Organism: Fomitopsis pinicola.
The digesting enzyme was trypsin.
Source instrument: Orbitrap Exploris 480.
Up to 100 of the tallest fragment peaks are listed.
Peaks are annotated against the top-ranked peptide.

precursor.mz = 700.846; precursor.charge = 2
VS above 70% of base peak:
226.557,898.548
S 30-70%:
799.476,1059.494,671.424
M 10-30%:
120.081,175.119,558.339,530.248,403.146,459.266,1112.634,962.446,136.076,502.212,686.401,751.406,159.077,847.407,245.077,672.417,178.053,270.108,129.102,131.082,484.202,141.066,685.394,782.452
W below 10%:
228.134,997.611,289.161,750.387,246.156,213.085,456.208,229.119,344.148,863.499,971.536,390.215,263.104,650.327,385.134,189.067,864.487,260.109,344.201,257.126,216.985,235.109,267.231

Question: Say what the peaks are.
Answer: 175.12 (y1 +R); 289.16 (y2 +N); 847.41 (y7); 962.45 (y8 +D); 1059.49 (y9 +P); 530.25 (y9^2+); 229.12 (b2 +ID)

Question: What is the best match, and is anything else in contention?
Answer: IDIPDGC[Carbamidomethyl]VLENR - high, 99%

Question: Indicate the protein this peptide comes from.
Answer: UTP--glucose-1-phosphate uridylyltransferase (DAEQUDRAFT_729383, A0A165NMK7, Daedalea quercina), residues 492 to 503; the same sequence is also encoded elsewhere (other genes: 1).

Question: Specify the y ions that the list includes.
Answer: y1, y2, y7, y8 and y9.

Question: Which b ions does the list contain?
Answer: b2.